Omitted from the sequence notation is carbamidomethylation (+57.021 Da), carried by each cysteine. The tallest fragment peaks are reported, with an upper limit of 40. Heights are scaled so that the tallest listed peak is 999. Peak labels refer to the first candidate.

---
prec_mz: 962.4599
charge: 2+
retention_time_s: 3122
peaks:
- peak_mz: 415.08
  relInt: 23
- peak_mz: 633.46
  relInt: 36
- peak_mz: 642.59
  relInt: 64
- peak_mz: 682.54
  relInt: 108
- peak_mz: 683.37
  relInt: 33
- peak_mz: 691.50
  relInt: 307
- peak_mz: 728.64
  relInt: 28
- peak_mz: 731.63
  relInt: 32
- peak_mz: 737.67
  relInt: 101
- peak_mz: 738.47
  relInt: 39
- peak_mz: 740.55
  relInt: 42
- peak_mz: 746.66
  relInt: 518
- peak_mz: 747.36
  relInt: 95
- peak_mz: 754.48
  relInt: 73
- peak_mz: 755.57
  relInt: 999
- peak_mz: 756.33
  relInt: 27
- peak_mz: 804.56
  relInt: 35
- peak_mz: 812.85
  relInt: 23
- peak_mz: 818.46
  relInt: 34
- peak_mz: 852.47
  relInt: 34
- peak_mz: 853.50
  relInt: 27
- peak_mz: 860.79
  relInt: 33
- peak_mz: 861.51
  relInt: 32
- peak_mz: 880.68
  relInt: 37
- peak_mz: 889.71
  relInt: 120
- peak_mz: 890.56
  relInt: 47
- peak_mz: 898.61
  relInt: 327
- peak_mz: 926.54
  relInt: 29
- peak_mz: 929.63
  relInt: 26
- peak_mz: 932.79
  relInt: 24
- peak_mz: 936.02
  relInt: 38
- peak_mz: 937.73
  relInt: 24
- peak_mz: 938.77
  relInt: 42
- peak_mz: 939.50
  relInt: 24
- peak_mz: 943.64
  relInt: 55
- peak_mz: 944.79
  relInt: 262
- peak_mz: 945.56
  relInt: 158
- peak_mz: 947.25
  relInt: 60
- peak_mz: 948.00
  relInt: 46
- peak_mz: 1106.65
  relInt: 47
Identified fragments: none made
Call: no peptide assigned

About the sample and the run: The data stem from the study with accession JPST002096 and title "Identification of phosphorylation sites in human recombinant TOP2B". Sample source (organism): Homo sapiens. Experimental condition: strain: HEK293 (protein source); material: recombinant deubiquitinated TOP2B protein, gel band; treatment: ERK2 kinase; method: nano C18 LC-MS/MS, LTQ-Orbitrap Velos Pro, CID top-10. Protease used: trypsin. Spectra were acquired by CID fragmentation. Fragments were measured at unit resolution, so match them within 0.5 m/z.